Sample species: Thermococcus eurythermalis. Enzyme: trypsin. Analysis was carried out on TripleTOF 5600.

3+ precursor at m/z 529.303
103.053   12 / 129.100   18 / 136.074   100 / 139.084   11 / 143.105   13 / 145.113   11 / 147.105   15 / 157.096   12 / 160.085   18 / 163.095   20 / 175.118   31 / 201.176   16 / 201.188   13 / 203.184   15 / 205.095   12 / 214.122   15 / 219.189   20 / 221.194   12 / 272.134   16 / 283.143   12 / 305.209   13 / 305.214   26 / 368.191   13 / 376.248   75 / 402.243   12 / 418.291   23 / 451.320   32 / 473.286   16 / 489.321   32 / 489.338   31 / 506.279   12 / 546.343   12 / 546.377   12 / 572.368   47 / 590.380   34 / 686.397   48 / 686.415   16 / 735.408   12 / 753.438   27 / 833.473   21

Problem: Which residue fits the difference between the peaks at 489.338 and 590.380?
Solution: The residue matching the gap of 101.042 is threonine (T), residue mass 101.048.

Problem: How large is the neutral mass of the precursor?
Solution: (m/z − 1.00728) × 3 = 1584.887 Da.

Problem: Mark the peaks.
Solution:
175.118  y1 +R
402.243  y3 +IN
473.286  y4 +A
686.397  y7 +GVG
833.473  y8 +F
376.248  b1 +[iTRAQ8plex]-A
489.338  b2 +L
590.380  b3 +T
753.438  b4 +Y
272.134  y2-NH3
572.368  b3-H2O
129.100  GV-CO internal
157.096  GV internal
205.095  FG internal
136.074  immonium Y
305.214  cleaved tag

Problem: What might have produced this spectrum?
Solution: [iTRAQ8plex]-ALTYFGVGAINR (99%)